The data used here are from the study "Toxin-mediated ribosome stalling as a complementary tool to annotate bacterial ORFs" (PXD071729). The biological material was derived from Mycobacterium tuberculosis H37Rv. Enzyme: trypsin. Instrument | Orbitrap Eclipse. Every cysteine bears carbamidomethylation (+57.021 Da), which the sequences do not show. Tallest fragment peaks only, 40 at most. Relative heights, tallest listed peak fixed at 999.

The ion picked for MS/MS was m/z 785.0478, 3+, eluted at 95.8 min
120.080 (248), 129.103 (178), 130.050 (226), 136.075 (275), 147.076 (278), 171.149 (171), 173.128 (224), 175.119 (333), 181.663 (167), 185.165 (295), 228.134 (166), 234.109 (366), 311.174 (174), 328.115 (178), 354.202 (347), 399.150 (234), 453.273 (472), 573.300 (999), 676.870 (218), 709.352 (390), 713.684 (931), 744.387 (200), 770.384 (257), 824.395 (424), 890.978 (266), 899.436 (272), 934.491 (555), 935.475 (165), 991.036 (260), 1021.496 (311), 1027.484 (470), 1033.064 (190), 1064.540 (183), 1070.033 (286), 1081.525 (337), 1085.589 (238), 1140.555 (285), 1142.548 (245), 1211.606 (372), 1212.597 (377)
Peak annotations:
147.08,y1 +Q
234.11,y2 +S
744.39,y8
770.38,b7
1027.48,b9 +EQ
1211.61,b11 +LA
130.05,y1-NH3
311.17,internal-APAA
328.12,internal-PDD
399.15,internal-APDD
136.08,imm Y
Possible peptides:
#1 GLADHLYEQLAPDDAPAAALSSQ | 0.90
PTMs: none
Formula: C102H157N27O37
Calculated monoisotopic mass: 2352.1234 Da
Mass error: -0.8 ppm
Explained intensity: 24%
Bond coverage: 6 of 22
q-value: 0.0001
Source protein: Phthioceranic/hydroxyphthioceranic acid synthase (pks2, P9WQE9)
Position in protein: 2104-2126
Precursor neutral mass: 2352.122 Da
Order not shown by the fragments: G1-Y7, E8-Q9, L10-A11, P12-A15, P16-S21